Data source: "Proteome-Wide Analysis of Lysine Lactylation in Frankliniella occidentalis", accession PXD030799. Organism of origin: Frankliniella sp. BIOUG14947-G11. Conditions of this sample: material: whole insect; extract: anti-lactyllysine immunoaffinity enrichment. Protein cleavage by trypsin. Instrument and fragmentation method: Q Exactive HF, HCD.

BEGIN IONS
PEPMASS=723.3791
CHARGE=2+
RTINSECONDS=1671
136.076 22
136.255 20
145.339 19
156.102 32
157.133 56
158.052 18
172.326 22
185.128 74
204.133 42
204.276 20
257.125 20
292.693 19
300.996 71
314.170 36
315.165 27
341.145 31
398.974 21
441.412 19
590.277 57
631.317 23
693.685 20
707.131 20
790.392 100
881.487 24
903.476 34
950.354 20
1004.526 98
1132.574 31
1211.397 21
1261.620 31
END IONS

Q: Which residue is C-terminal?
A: Lysine, K.

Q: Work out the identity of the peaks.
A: {"y2+ +GK": 204.133, "y5+ +EQE": 590.277, "y6+ +K(+72.02)": 790.392, "y7+ +L": 903.476, "y8+ +T": 1004.526, "y9+ +Q": 1132.574, "y10+ +E": 1261.620, "y10++": 631.317, "b2+ +LA": 185.128, "b3+ +E": 314.170, "y3-H2O+": 315.165, "a2+": 157.133}

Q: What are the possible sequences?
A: LAEQTLK(+72.02)EQEGK - probable, 90%

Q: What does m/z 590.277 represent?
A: Assignment for m/z 590.277: y5+, i.e. the last 5 residues (EQEGK), charge 1+.

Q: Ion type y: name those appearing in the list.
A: y2, y5, y6, y7, y8, y9 and y10.

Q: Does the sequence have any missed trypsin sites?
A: None were missed.

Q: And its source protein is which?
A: peptide-methionine (S)-S-oxide reductase (LOC113206672, A0A6J1SD96, Frankliniella occidentalis), residues 135 to 146.